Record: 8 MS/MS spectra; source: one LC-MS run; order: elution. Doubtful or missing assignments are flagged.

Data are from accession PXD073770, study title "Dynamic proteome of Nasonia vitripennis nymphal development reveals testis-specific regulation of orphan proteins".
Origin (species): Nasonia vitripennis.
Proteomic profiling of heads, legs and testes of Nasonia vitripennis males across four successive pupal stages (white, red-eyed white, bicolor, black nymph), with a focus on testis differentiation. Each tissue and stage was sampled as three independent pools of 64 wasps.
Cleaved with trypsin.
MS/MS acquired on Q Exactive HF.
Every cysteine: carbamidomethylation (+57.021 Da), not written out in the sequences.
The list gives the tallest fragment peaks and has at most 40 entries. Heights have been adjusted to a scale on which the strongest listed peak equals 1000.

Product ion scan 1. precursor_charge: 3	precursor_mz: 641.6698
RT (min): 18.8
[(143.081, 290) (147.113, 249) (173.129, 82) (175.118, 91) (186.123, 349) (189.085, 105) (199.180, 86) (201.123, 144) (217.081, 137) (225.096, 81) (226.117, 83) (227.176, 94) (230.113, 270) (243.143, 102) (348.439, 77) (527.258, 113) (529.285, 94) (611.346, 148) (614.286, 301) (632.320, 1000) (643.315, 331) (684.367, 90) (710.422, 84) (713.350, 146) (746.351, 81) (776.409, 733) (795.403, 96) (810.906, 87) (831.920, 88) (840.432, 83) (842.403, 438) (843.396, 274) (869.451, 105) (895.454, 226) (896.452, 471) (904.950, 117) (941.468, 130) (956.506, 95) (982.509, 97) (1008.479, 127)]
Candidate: AATQPSKGQLVEVSHNEK [confident, 99%]
Calculated monoisotopic mass: 1921.9858 Da
Mass error: +0.9 ppm
Fragment annotation:
[(143.081, 290)(b2) (147.113, 249)(y1) (173.129, 82)(unknown) (175.118, 91)(unknown) (186.123, 349)(unknown) (189.085, 105)(unknown) (199.180, 86)(unknown) (201.123, 144)(unknown) (217.081, 137)(unknown) (225.096, 81)(unknown) (226.117, 83)(b3-H2O) (227.176, 94)(unknown) (230.113, 270)(unknown) (243.143, 102)(unknown) (348.439, 77)(unknown) (527.258, 113)(y4) (529.285, 94)(unknown) (611.346, 148)(int PSKGQL) (614.286, 301)(y5) (632.320, 1000)(unknown) (643.315, 331)(unknown) (684.367, 90)(b7) (710.422, 84)(unknown) (713.350, 146)(y6) (746.351, 81)(unknown) (776.409, 733)(y14++) (795.403, 96)(unknown) (810.906, 87)(unknown) (831.920, 88)(y15-NH3++) (840.432, 83)(y15++) (842.403, 438)(y7) (843.396, 274)(unknown) (869.451, 105)(b9) (895.454, 226)(unknown) (896.452, 471)(unknown) (904.950, 117)(unknown) (941.468, 130)(y8) (956.506, 95)(unknown) (982.509, 97)(unknown) (1008.479, 127)(unknown)]

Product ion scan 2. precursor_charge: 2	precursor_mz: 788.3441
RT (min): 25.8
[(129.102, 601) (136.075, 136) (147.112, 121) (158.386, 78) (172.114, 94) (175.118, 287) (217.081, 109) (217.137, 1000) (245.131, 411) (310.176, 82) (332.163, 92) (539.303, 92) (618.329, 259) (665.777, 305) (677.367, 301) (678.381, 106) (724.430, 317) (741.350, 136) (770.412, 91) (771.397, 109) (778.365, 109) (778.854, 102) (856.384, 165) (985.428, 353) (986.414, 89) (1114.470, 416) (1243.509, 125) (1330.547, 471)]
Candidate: MLSEEEDSDNHLR selected as M+1 [confident, 99%]
Calculated monoisotopic mass: 1573.6678 Da
Fragment annotation:
[(129.102, 601)(unknown) (136.075, 136)(unknown) (147.112, 121)(unknown) (158.386, 78)(unknown) (172.114, 94)(unknown) (175.118, 287)(y1) (217.081, 109)(int SE) (217.137, 1000)(a2) (245.131, 411)(b2) (310.176, 82)(unknown) (332.163, 92)(b3) (539.303, 92)(y4) (618.329, 259)(unknown) (665.777, 305)(y11++) (677.367, 301)(unknown) (678.381, 106)(unknown) (724.430, 317)(unknown) (741.350, 136)(unknown) (770.412, 91)(unknown) (771.397, 109)(unknown) (778.365, 109)(unknown) (778.854, 102)(unknown) (856.384, 165)(y7) (985.428, 353)(y8) (986.414, 89)(unknown) (1114.470, 416)(y9) (1243.509, 125)(y10) (1330.547, 471)(y11)]

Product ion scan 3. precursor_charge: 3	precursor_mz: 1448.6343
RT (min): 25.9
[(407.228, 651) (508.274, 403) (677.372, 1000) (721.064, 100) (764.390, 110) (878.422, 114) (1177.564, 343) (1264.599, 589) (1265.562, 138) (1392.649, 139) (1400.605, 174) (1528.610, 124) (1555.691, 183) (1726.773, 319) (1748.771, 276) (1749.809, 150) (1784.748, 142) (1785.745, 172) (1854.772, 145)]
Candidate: N[Deamidated]QGGGSSQQQHYQQQQGGQGYNQQGNYQSGNQNQQTPYK [doubtful, 25%]; or NQGGGSSQQQHYQQQQGGQGYNQQGNYQSGNQNQQTPYK selected as M+1 [doubtful, 25%]; or NQGGGSSQQQHYQQQQGGQGYN[Deamidated]QQGNYQSGNQNQQTPYK [doubtful, 10%]; or NQGGGSSQQQHYQQQQ[Deamidated]GGQGYNQQGNYQSGNQNQQTPYK [doubtful, 5%]
The extra dalton could be deamidation or an isotope peak.
Fragment annotation (first sequence):
[(407.228, 651)(y3) (508.274, 403)(y4) (677.372, 1000)(unknown) (721.064, 100)(unknown) (764.390, 110)(y6) (878.422, 114)(y7) (1177.564, 343)(y10) (1264.599, 589)(y11) (1265.562, 138)(unknown) (1392.649, 139)(y12) (1400.605, 174)(unknown) (1528.610, 124)(unknown) (1555.691, 183)(y13) (1726.773, 319)(y15) (1748.771, 276)(unknown) (1749.809, 150)(unknown) (1784.748, 142)(unknown) (1785.745, 172)(b16) (1854.772, 145)(b34++)]

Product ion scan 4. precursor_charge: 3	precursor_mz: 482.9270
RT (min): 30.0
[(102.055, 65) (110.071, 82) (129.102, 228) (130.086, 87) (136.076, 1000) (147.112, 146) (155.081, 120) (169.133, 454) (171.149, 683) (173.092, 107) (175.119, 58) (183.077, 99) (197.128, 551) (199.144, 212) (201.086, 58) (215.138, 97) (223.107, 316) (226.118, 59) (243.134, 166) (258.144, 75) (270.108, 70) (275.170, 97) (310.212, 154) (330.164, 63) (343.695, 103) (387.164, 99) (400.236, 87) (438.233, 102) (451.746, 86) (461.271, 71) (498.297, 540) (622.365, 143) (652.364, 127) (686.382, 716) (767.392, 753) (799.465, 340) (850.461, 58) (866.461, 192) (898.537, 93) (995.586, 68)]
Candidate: EASYPVLPQKGEK selected as M+1 [confident, 99%]
Calculated monoisotopic mass: 1444.7562 Da
Protein's organism: Nasonia vitripennis
Fragment annotation:
[(102.055, 65)(a1) (110.071, 82)(unknown) (129.102, 228)(y1-H2O) (130.086, 87)(y1-NH3) (136.076, 1000)(immonium Y) (147.112, 146)(y1) (155.081, 120)(unknown) (169.133, 454)(int PV-CO) (171.149, 683)(unknown) (173.092, 107)(a2) (175.119, 58)(unknown) (183.077, 99)(b2-H2O) (197.128, 551)(int PV) (199.144, 212)(unknown) (201.086, 58)(b2) (215.138, 97)(unknown) (223.107, 316)(unknown) (226.118, 59)(int PQ) (243.134, 166)(unknown) (258.144, 75)(y2-H2O) (270.108, 70)(b3-H2O) (275.170, 97)(unknown) (310.212, 154)(int PVL) (330.164, 63)(unknown) (343.695, 103)(y6++) (387.164, 99)(unknown) (400.236, 87)(y7++) (438.233, 102)(unknown) (451.746, 86)(unknown) (461.271, 71)(y4) (498.297, 540)(y9++) (622.365, 143)(unknown) (652.364, 127)(unknown) (686.382, 716)(y6) (767.392, 753)(unknown) (799.465, 340)(y7) (850.461, 58)(unknown) (866.461, 192)(unknown) (898.537, 93)(y8) (995.586, 68)(y9)]

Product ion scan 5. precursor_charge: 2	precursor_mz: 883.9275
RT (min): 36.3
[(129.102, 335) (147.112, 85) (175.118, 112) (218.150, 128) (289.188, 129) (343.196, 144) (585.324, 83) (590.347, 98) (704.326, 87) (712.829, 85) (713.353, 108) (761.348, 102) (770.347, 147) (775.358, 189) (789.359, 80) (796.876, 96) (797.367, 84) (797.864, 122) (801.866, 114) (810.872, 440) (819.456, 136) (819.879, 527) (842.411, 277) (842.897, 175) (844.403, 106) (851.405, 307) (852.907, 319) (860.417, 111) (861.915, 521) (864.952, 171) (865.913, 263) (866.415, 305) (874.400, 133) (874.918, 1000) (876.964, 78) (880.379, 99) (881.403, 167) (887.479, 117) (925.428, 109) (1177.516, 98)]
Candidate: KVDEIQEPAESTLAAK with a calcium ion in place of two protons (+37.947 Da) (unlocalised) [fairly confident, 90%]
Protein's organism: Nasonia vitripennis
Fragment annotation:
[(129.102, 335)(y1-H2O) (147.112, 85)(y1) (175.118, 112)(unknown) (218.150, 128)(y2) (289.188, 129)(y3) (343.196, 144)(b3) (585.324, 83)(b5) (590.347, 98)(y6) (704.326, 87)(y13-NH3++) (712.829, 85)(y13++) (713.353, 108)(unknown) (761.348, 102)(y14-H2O++) (770.347, 147)(y14++) (775.358, 189)(b14++) (789.359, 80)(unknown) (796.876, 96)(unknown) (797.367, 84)(unknown) (797.864, 122)(unknown) (801.866, 114)(b15-H2O++) (810.872, 440)(b15++) (819.456, 136)(unknown) (819.879, 527)(y15++) (842.411, 277)(unknown) (842.897, 175)(unknown) (844.403, 106)(unknown) (851.405, 307)(unknown) (852.907, 319)(unknown) (860.417, 111)(unknown) (861.915, 521)(unknown) (864.952, 171)(unknown) (865.913, 263)(unknown) (866.415, 305)(unknown) (874.400, 133)(unknown) (874.918, 1000)(precursor-H2O++) (876.964, 78)(unknown) (880.379, 99)(b7) (881.403, 167)(unknown) (887.479, 117)(y9) (925.428, 109)(unknown) (1177.516, 98)(b10)]

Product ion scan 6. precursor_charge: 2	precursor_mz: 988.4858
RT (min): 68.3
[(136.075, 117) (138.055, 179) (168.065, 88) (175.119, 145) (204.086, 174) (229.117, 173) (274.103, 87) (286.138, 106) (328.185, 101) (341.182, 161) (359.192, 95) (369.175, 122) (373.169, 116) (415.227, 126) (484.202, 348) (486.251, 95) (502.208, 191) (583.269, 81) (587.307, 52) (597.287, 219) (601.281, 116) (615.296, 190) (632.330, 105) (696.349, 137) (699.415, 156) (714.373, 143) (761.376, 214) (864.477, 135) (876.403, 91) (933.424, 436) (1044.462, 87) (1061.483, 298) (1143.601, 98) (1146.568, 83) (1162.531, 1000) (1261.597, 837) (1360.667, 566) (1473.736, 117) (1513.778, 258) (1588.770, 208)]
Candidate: ESGIDIVVTQGDESLQER selected as M+1 [confident, 99%]
Calculated monoisotopic mass: 1973.9542 Da
Fragment annotation:
[(136.075, 117)(unknown) (138.055, 179)(unknown) (168.065, 88)(unknown) (175.119, 145)(y1) (204.086, 174)(unknown) (229.117, 173)(int ID) (274.103, 87)(b3) (286.138, 106)(int GID) (328.185, 101)(int DIV) (341.182, 161)(unknown) (359.192, 95)(unknown) (369.175, 122)(b4-H2O) (373.169, 116)(int SGID) (415.227, 126)(unknown) (484.202, 348)(b5-H2O) (486.251, 95)(unknown) (502.208, 191)(b5) (583.269, 81)(unknown) (587.307, 52)(unknown) (597.287, 219)(b6-H2O) (601.281, 116)(unknown) (615.296, 190)(b6) (632.330, 105)(y5) (696.349, 137)(b7-H2O) (699.415, 156)(unknown) (714.373, 143)(unknown) (761.376, 214)(y6) (864.477, 135)(unknown) (876.403, 91)(y7) (933.424, 436)(y8) (1044.462, 87)(y9-NH3) (1061.483, 298)(y9) (1143.601, 98)(unknown) (1146.568, 83)(unknown) (1162.531, 1000)(y10) (1261.597, 837)(y11) (1360.667, 566)(y12) (1473.736, 117)(y13) (1513.778, 258)(unknown) (1588.770, 208)(y14)]

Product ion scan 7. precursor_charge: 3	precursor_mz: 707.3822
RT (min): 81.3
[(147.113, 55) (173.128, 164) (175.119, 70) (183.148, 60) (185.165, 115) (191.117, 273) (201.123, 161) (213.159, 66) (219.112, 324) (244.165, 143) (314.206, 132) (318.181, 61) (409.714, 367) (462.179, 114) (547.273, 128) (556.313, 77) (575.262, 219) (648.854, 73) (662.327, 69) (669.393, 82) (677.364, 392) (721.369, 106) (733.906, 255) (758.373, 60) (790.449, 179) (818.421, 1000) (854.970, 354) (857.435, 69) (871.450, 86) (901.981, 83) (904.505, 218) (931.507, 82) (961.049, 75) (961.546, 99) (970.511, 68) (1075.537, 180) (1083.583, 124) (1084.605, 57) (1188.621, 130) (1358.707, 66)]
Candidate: FAVSDLKGQELLPGFCLPK selected as M+1 [confident, 99%]
Calculated monoisotopic mass: 2118.1183 Da
Protein's organism: Nasonia vitripennis
Fragment annotation:
[(147.113, 55)(y1) (173.128, 164)(unknown) (175.119, 70)(unknown) (183.148, 60)(unknown) (185.165, 115)(unknown) (191.117, 273)(a2) (201.123, 161)(unknown) (213.159, 66)(unknown) (219.112, 324)(b2) (244.165, 143)(y2) (314.206, 132)(unknown) (318.181, 61)(b3) (409.714, 367)(y7++) (462.179, 114)(int PGFC) (547.273, 128)(unknown) (556.313, 77)(unknown) (575.262, 219)(int PGFCL) (648.854, 73)(unknown) (662.327, 69)(unknown) (669.393, 82)(unknown) (677.364, 392)(unknown) (721.369, 106)(y6) (733.906, 255)(unknown) (758.373, 60)(unknown) (790.449, 179)(unknown) (818.421, 1000)(y7) (854.970, 354)(unknown) (857.435, 69)(unknown) (871.450, 86)(unknown) (901.981, 83)(unknown) (904.505, 218)(unknown) (931.507, 82)(y8) (961.049, 75)(unknown) (961.546, 99)(unknown) (970.511, 68)(unknown) (1075.537, 180)(b10) (1083.583, 124)(unknown) (1084.605, 57)(unknown) (1188.621, 130)(b11) (1358.707, 66)(y12)]

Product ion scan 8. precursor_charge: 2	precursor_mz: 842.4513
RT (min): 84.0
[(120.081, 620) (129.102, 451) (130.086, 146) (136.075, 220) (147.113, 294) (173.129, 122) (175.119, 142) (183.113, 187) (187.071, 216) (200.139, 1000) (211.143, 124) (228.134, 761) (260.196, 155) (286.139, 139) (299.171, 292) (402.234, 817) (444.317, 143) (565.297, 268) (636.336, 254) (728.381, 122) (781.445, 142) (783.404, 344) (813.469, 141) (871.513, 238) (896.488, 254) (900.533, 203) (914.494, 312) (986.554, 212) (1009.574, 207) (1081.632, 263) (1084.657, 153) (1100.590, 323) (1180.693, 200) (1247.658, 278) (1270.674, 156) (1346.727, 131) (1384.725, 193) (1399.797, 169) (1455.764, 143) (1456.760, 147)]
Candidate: NLANGGFLLFAYPSAK selected as M+1 [confident, 99%]
Calculated monoisotopic mass: 1681.8828 Da
Protein's organism: Nasonia vitripennis
Fragment annotation:
[(120.081, 620)(immonium F) (129.102, 451)(y1-H2O) (130.086, 146)(y1-NH3) (136.075, 220)(immonium Y) (147.113, 294)(y1) (173.129, 122)(unknown) (175.119, 142)(unknown) (183.113, 187)(unknown) (187.071, 216)(unknown) (200.139, 1000)(a2) (211.143, 124)(unknown) (228.134, 761)(b2) (260.196, 155)(unknown) (286.139, 139)(unknown) (299.171, 292)(b3) (402.234, 817)(y4) (444.317, 143)(unknown) (565.297, 268)(y5) (636.336, 254)(y6) (728.381, 122)(y14++) (781.445, 142)(unknown) (783.404, 344)(y7) (813.469, 141)(unknown) (871.513, 238)(unknown) (896.488, 254)(y8) (900.533, 203)(unknown) (914.494, 312)(unknown) (986.554, 212)(unknown) (1009.574, 207)(y9) (1081.632, 263)(unknown) (1084.657, 153)(unknown) (1100.590, 323)(b11-H2O) (1180.693, 200)(unknown) (1247.658, 278)(unknown) (1270.674, 156)(y12) (1346.727, 131)(unknown) (1384.725, 193)(y13) (1399.797, 169)(unknown) (1455.764, 143)(y14) (1456.760, 147)(y14 M+1)]